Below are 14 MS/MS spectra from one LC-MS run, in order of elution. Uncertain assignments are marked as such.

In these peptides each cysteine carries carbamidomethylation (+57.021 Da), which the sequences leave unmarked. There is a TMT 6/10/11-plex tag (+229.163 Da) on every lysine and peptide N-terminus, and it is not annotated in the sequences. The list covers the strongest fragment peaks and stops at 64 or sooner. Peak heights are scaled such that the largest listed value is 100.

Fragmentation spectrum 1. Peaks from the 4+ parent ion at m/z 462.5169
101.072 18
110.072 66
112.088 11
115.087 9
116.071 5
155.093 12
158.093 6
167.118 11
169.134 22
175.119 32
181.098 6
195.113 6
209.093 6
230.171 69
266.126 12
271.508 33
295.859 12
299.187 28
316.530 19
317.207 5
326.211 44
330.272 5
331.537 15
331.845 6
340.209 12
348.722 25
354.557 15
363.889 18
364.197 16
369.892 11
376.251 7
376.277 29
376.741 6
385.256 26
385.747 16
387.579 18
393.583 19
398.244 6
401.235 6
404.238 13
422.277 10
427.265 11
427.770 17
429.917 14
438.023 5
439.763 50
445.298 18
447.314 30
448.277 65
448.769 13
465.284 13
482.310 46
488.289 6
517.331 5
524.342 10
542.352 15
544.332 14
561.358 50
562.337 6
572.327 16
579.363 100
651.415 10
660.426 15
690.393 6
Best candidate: GNVRRT(+79.97)PPVNAK - secure
Molecular formula: C71[13C]8H138N23[15N]2O23P; Share of listed intensity explained: 30%; Source protein: Capping protein-inhibiting regulator of actin dynamics (Cracd, Q5PR69); Residues: 778-789; Taxon: Mus musculus; Stretches of unproven order: G1-N2, V3-R5
Peak identities: 112.088 imm(R-NH3); 230.171 tag ion; 271.508 b5+++; 331.845 b6+++; 364.197 b7+++; 376.277 y1; 398.244 b5-NH3++; 401.235 b2; 427.770 y6++; 438.023 precursor-H3PO4++++; 447.314 y2; 448.277 b6-H3PO4++; 544.332 y3-NH3; 561.358 y3; 660.426 y4

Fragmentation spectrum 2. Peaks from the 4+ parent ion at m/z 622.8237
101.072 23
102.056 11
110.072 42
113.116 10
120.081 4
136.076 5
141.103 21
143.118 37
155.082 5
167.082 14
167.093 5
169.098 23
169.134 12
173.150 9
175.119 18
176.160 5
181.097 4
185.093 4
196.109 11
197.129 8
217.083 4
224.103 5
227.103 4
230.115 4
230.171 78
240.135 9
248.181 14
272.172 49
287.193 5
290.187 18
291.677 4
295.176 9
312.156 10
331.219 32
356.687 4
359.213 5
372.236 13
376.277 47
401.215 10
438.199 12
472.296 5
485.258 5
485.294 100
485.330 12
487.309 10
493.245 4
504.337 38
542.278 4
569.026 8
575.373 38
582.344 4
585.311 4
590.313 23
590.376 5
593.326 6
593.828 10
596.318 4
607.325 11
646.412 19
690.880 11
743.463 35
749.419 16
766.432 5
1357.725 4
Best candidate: TPGPPSSQGS(+79.97)PVDTQPAAQK - uncertain; else TPGPPSS(+79.97)QGSPVDTQPAAQK - uncertain
Positional isomers that this scan does not fully resolve.
Source protein: Synaptojanin-1 (Synj1, Q8CHC4); Residues: 1075-1094; Taxon: Mus musculus
Peak identities for the leading candidate: 101.072 imm(Q); 230.171 tag ion; 240.135 internal PAA; 312.156 internal PVD; 331.219 b1; 372.236 y5++; 376.277 y1; 485.294 b3; 487.309 y2-NH3; 504.337 y2; 575.373 y3; 582.344 b4; 646.412 y4; 743.463 y5; 766.432 b6

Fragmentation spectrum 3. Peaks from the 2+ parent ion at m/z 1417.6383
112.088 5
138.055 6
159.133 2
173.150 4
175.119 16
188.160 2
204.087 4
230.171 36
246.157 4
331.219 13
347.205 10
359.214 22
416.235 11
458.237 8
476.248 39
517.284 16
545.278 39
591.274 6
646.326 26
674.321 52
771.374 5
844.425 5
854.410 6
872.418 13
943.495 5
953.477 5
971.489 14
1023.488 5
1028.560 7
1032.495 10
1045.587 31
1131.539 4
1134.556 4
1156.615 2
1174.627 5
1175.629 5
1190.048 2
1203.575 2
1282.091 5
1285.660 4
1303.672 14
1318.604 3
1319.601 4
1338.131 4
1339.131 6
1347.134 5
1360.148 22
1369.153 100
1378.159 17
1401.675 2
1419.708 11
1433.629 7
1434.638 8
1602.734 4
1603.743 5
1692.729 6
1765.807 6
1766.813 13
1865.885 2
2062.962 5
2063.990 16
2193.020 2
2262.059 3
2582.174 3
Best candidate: EGEEPTVYS(+79.97)DDEEPKDETAR - secure
Molecular formula: C110[13C]8H183N26[15N]2O50P; Share of listed intensity explained: 63%; Source protein: Membrane-associated progesterone receptor component 1 (Pgrmc1, O55022); Residues: 173-192; Taxon: Mus musculus; Stretches of unproven order: S9-D11, P14-K15
Peak identities: 112.088 imm(R-NH3); 175.119 y1; 230.171 tag ion; 246.157 y2; 331.219 a1; 347.205 y3; 359.214 b1; 416.235 b2; 458.237 y4-H2O; 476.248 y4; 517.284 a3; 545.278 b3; 591.274 y5; 646.326 a4; 674.321 b4; 771.374 b5; 844.425 a6; 854.410 b6-H2O; 872.418 b6; 943.495 a7; 953.477 b7-H2O; 971.489 b7; 1028.560 y7-NH3; 1045.587 y7; 1134.556 b8; 1156.615 y8-H2O; 1174.627 y8; 1175.629 y8 isotope; 1203.575 b9-H3PO4; 1285.660 y9-H2O; 1303.672 y9; 1318.604 b10-H3PO4; 1319.601 b10-H3PO4 isotope; 1401.675 y10-NH3; 1433.629 b11-H3PO4; 1434.638 b11-H3PO4 isotope; 1765.807 y13-H3PO4

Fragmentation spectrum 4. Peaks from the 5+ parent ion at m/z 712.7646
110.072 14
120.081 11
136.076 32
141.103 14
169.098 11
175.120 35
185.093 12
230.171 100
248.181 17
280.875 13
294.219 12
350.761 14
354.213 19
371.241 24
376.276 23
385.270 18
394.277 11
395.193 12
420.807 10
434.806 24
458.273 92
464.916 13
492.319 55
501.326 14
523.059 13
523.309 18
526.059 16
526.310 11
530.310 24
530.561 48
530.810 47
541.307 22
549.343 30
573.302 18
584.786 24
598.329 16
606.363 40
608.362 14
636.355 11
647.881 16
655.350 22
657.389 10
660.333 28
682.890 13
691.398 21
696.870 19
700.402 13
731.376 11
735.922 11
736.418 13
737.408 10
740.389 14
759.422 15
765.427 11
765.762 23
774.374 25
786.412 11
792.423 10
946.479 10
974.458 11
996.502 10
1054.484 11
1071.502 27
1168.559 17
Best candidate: KLS(+79.97)VDNNTSATDYKSPPAENSDSPVR - secure
Molecular formula: C140[13C]12H247N37[15N]3O55P; Share of listed intensity explained: 66%; Source protein: Supervillin (Svil, Q8K4L3); Residues: 855-880; Taxon: Mus musculus; Stretches of unproven order: S3-D5, T8-A10, T11-S15, A18-E19, P24-V25
Peak identities: 136.076 imm(Y); 141.103 internal PA-CO; 169.098 internal PA; 175.120 y1; 185.093 internal SP; 230.171 tag ion; 294.219 b1++; 350.761 b2++; 354.213 y3-NH3; 371.241 y3; 385.270 b3-H3PO4++; 395.193 internal PPAE; 434.806 b4-H3PO4++; 458.273 y4; 492.319 b5-H3PO4++; 541.307 b5++; 549.343 b6-H3PO4++; 573.302 y5; 584.786 y11++; 598.329 b6++; 606.363 b7-H3PO4++; 608.362 internal YKS; 636.355 internal DYK; 655.350 b7++; 660.333 y6; 696.870 b8-H2O++; 700.402 b9-H3PO4++; 735.922 b10-H3PO4++; 736.418 b10-H3PO4++ isotope; 737.408 internal TDYK; 740.389 b9-H2O++; 774.374 y7; 974.458 y9; 996.502 y16++; 1054.484 y10-NH3; 1071.502 y10; 1168.559 y11

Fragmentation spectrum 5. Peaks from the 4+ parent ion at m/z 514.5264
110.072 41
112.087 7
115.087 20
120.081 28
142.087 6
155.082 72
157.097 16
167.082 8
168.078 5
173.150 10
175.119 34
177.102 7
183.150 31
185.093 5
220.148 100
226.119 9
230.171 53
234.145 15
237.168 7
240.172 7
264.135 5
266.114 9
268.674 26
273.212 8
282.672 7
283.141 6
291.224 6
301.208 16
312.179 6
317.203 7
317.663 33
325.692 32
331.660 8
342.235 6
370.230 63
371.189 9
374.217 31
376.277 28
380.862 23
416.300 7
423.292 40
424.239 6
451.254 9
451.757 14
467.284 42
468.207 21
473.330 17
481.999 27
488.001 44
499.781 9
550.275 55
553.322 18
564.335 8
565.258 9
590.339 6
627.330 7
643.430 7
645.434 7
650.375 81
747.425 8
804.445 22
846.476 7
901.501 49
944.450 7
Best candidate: AS(+79.97)PPPQGPLPGPPGALHR - secure
Molecular formula: C87[13C]4H145N25[15N]O26P; Share of listed intensity explained: 44%; Source protein: OTU domain-containing protein 5 (Otud5, Q3U2S4); Residues: 63-80; Taxon: Mus musculus; Stretches of unproven order: P4-G7, P8-L9, G14-L16
Peak identities: 110.072 imm(H); 112.087 imm(R-NH3); 175.119 y1; 226.119 internal PGA; 230.171 tag ion; 273.212 a1; 283.141 internal PQG; 301.208 b1; 312.179 y2; 325.692 y6++; 370.230 b2-H3PO4; 374.217 y7++; 451.254 y9++; 467.284 b3-H3PO4; 468.207 b2; 553.322 y5; 564.335 b4-H3PO4; 565.258 b3; 650.375 y6; 747.425 y7; 804.445 y8; 846.476 b7-H3PO4; 901.501 y9; 944.450 b7

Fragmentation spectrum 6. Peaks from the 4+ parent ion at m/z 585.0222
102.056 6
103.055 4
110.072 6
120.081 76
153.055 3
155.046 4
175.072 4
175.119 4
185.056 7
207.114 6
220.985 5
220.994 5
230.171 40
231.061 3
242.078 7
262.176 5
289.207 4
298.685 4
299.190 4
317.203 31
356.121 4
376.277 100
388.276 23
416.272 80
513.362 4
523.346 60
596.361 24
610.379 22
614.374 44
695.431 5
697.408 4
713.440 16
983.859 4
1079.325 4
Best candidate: SVPTVDS(+79.97)GNEDDDSSFK - probable
Molecular formula: C89[13C]8H152N21[15N]2O41P; Share of listed intensity explained: 88%; Source protein: Eukaryotic translation initiation factor 5B (Eif5b, Q05D44); Residues: 209-225; Taxon: Mus musculus; Stretches of unproven order: P3-T4, D6-D13
Peak identities: 102.056 imm(E); 120.081 imm(F); 175.072 internal SS; 230.171 tag ion; 231.061 internal DD; 262.176 y2++; 289.207 a1; 317.203 b1; 376.277 y1; 388.276 a2; 416.272 b2; 523.346 y2; 596.361 b4-H2O; 610.379 y3; 614.374 b4; 695.431 b5-H2O; 697.408 y4; 713.440 b5

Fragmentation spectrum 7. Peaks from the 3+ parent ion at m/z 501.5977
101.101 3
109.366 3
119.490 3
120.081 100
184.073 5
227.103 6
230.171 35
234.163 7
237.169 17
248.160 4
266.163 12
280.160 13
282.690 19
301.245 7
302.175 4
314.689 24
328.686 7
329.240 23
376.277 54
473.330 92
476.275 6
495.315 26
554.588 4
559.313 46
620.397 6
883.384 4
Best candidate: VM(+15.99)T(+79.97)PEFPK - secure
Molecular formula: C60[13C]8H110N11[15N]2O20PS; Share of listed intensity explained: 75%; Source protein: Isoform 3 of Glutamate receptor 2 (Gria2, P23819-3); Residues: 910-917; Taxon: Mus musculus; Stretches of unproven order: T3-E5
Peak identities: 120.081 imm(F); 227.103 internal PE; 230.171 tag ion; 237.169 y2++; 301.245 a1; 329.240 b1; 376.277 y1; 473.330 y2; 476.275 b2; 559.313 b3-H3PO4; 620.397 y3; 883.384 b5

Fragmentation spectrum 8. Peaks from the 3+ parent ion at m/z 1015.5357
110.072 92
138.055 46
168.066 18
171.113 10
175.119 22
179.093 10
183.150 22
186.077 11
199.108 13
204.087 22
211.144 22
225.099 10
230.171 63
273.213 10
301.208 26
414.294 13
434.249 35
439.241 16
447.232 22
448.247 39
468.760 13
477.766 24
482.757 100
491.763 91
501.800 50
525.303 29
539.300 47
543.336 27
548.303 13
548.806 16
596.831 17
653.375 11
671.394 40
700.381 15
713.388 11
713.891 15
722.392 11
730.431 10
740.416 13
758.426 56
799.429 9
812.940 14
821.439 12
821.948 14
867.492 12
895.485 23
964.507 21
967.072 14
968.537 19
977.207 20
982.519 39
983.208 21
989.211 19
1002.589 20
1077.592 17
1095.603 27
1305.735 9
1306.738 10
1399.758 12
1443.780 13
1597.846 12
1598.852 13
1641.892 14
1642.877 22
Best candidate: ALEQSHSLPLPTPSSTS(+79.97)PTKGNTR - favoured; else ALEQSHSLPLPTPSS(+79.97)TSPTKGNTR - outside chance; else ALEQSHSLPLPTPSST(+79.97)SPTKGNTR - outside chance; else ALEQSHSLPLPTPS(+79.97)STSPTKGNTR - outside chance
Positional isomers that this scan does not fully resolve.
Source protein: Guanine nucleotide exchange factor DBS (Mcf2l, Q64096); Residues: 960-983; Taxon: Mus musculus
Peak identities for the leading candidate: 110.072 imm(H); 171.113 internal PT-CO; 175.119 y1; 183.150 internal LP-CO; 199.108 internal PT; 211.144 internal LP; 225.099 internal SH; 230.171 tag ion; 273.213 a1; 301.208 b1; 414.294 b2; 439.241 b6-H2O++; 447.232 y4; 448.247 b6++; 482.757 b7-H2O++; 491.763 b7++; 501.800 y7++; 539.300 b8-H2O++; 543.336 b3; 548.303 b8++; 548.806 b8++ isotope; 596.831 b9++; 653.375 b10++; 671.394 b4; 722.392 y12-H3PO4++; 730.431 a5; 740.416 b5-H2O; 758.426 b5; 821.439 y14-H3PO4++; 821.948 y14-H3PO4++ isotope; 867.492 a6; 895.485 b6; 964.507 b7-H2O; 982.519 b7; 1002.589 y7; 1077.592 b8-H2O; 1095.603 b8; 1305.735 b10; 1306.738 b10 isotope; 1443.780 y12-H3PO4; 1641.892 y14-H3PO4

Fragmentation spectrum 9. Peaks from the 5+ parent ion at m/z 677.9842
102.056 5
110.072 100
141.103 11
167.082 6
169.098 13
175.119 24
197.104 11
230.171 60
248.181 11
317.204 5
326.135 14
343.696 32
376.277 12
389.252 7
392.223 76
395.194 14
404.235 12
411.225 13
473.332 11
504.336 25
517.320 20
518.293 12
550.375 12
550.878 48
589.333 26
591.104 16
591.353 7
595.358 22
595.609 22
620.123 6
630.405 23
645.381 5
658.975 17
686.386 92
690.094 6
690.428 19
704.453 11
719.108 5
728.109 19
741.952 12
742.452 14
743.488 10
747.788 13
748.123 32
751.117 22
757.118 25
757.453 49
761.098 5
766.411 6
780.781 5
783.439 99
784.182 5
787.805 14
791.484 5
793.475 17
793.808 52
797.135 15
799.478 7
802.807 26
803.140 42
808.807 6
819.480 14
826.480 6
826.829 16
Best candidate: SSILIKPSES(+79.97)VEKNSHVPPAETIR - uncertain; else SSILIKPS(+79.97)ESVEKNSHVPPAETIR - uncertain
Positional isomers that this scan does not fully resolve.
Peak identities for the leading candidate: 102.056 imm(E); 110.072 imm(H); 141.103 internal PA-CO; 169.098 internal PA; 175.119 y1; 230.171 tag ion; 317.204 b1; 343.696 y6++; 389.252 y3; 392.223 y7++; 395.194 internal PPAE; 404.235 b2; 517.320 b3; 518.293 y4; 550.878 b6++; 589.333 y5; 630.405 b4; 686.386 y6; 741.952 b10-H3PO4++; 742.452 b10-H3PO4++ isotope; 743.488 b5; 766.411 y7-NH3; 783.439 y7; 791.484 b11-H3PO4++

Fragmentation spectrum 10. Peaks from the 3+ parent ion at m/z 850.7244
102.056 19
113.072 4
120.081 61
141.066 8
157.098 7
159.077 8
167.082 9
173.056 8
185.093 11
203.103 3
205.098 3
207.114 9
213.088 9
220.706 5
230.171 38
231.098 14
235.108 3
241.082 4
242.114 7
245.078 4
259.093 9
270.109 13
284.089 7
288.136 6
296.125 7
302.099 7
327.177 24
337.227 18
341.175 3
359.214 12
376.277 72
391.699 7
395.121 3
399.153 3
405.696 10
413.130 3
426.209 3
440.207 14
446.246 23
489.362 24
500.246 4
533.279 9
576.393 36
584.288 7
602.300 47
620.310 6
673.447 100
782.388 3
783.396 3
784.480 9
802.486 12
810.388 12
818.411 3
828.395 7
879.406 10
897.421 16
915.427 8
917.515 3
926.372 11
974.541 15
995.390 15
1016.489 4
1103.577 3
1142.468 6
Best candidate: ESSS(+79.97)PESFGTEEGDEPSLK - probable
Molecular formula: C99[13C]8H167N22[15N]2O45P; Share of listed intensity explained: 79%; Source protein: E3 ubiquitin-protein ligase MGRN1 (Mgrn1, Q9D074); Residues: 467-485; Taxon: Mus musculus; Stretches of unproven order: S4-E6, S7-E11
Peak identities: 102.056 imm(E); 120.081 imm(F); 141.066 internal GT-H2O; 157.098 internal PS-CO; 159.077 internal GT; 167.082 internal PS-H2O; 173.056 internal GD; 185.093 internal PS; 203.103 internal TE-CO; 205.098 internal FG; 207.114 internal SF-CO; 213.088 internal TE-H2O; 230.171 tag ion; 231.098 internal TE; 235.108 internal SF; 241.082 internal EE-H2O; 245.078 internal DE; 259.093 internal EE; 284.089 internal EGD-H2O; 302.099 internal EGD; 337.227 y4++; 359.214 b1; 376.277 y1; 399.153 internal GDEP; 446.246 b2; 489.362 y2; 533.279 b3; 576.393 y3; 602.300 b4-H3PO4; 673.447 y4; 784.480 y5-H2O; 802.486 y5; 828.395 b6-H3PO4; 915.427 b7-H3PO4; 917.515 y6; 926.372 b6; 974.541 y7; 995.390 b7-H2O; 1103.577 y8; 1142.468 b8-H2O

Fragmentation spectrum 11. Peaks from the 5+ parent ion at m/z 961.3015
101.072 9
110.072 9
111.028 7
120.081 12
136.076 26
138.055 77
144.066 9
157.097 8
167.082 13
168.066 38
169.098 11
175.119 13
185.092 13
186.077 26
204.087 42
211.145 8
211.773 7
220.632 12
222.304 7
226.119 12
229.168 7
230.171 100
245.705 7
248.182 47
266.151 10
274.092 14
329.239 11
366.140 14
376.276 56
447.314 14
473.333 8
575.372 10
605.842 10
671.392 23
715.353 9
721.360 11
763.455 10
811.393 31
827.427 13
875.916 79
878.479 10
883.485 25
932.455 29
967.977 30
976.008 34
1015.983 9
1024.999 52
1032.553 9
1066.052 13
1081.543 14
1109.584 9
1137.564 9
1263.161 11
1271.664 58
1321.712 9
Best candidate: VQVDGSIGRS(+79.97)PTDEIANLVPSVQYSDKASLGSDDSTQAK - uncertain; else VQVDGS(+79.97)IGRSPTDEIANLVPSVQYSDKASLGSDDSTQAK - uncertain
Positional isomers that this scan does not fully resolve.
Source protein: Adenylate cyclase type 9 (Adcy9, P51830); Residues: 1264-1302; Taxon: Mus musculus
Peak identities for the leading candidate: 101.072 imm(Q); 136.076 imm(Y); 157.097 internal PS-CO; 167.082 internal PS-H2O; 185.092 internal PS; 230.171 tag ion; 329.239 b1; 376.276 y1; 447.314 y2; 575.372 y3; 605.842 b10-H3PO4++; 671.392 b4; 763.455 y5; 811.393 b13++; 875.916 b14++; 878.479 y6; 883.485 y13++; 932.455 b15++; 967.977 b16++; 976.008 b17-H3PO4++; 1015.983 b17-H2O++; 1024.999 b17++; 1032.553 b18-H3PO4++; 1066.052 y16++; 1081.543 b18++; 1137.564 y9; 1271.664 y20++

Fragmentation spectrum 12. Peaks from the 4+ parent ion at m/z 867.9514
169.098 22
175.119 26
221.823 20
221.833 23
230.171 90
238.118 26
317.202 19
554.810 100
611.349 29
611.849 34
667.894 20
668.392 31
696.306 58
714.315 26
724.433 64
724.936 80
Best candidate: SFGDKDLILPNGGTPAGTAS(+79.97)PASSSSLLNR - outside chance; else SFGDKDLILPNGGT(+79.97)PAGTASPASSSSLLNR - outside chance; else SFGDKDLILPNGGTPAGTASPAS(+79.97)SSSLLNR - outside chance; else SFGDKDLILPNGGTPAGTASPASS(+79.97)SSLLNR - outside chance
Positional isomers that this scan does not fully resolve.
Peak identities for the leading candidate: 175.119 y1; 230.171 tag ion; 317.202 b1; 554.810 b6++; 611.349 b7++; 611.849 b7++ isotope; 667.894 b8++; 668.392 b8++ isotope; 724.433 b9++; 724.936 b9++ isotope

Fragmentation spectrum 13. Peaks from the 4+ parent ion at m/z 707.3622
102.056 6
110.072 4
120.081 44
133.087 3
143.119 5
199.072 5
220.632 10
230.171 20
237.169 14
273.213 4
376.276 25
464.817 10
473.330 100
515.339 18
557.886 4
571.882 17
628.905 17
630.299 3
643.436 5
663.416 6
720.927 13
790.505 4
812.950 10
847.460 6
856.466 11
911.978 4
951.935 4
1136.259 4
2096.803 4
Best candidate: KIVETINS(+79.97)DSDS(+79.97)EFGIPK - favoured; else KIVETINS(+79.97)DS(+79.97)DSEFGIPK - outside chance
Positional isomers that this scan does not fully resolve.
Source protein: DNA topoisomerase 2-beta (Top2b, Q64511); Residues: 1502-1519; Taxon: Mus musculus
Peak identities for the leading candidate: 102.056 imm(E); 120.081 imm(F); 230.171 tag ion; 237.169 y2++; 376.276 y1; 464.817 b4++; 473.330 y2; 515.339 b5++; 571.882 b6++; 628.905 b7++; 643.436 y4; 663.416 b8-H3PO4++; 720.927 b9-H3PO4++; 790.505 y5

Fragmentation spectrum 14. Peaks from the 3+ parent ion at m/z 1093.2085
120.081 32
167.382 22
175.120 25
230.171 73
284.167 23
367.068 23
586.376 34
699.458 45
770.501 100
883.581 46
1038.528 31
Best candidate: TALALAITDS(+79.97)ELSDEEASILESGGFSVSR - outside chance; else TALALAIT(+79.97)DSELSDEEASILESGGFSVSR - outside chance; else TALALAITDSELSDEEAS(+79.97)ILESGGFSVSR - outside chance; else TALALAITDSELS(+79.97)DEEASILESGGFSVSR - outside chance
Positional isomers that this scan does not fully resolve.
Peak identities for the leading candidate: 120.081 imm(F); 175.120 y1; 230.171 tag ion; 586.376 b4; 699.458 b5; 770.501 b6; 883.581 b7; 1038.528 y10

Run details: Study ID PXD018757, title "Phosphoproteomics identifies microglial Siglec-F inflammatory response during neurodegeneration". The analysed material came from Mus musculus. Phosphoproteomics of mouse models of neurodegeneration (CK-p25, 5XFAD, Tau P301S) in hippocampus and cortex, compared with wild-type or control mice. TMT-multiplexed peptides were enriched for phosphotyrosine, MAPK/CDK substrate motifs or global phosphopeptides. Experimental condition: method: TMT labelled, phosphopeptide enrichment, LC-MS/MS. enzyme=trypsin. Precursor fragmentation: HCD.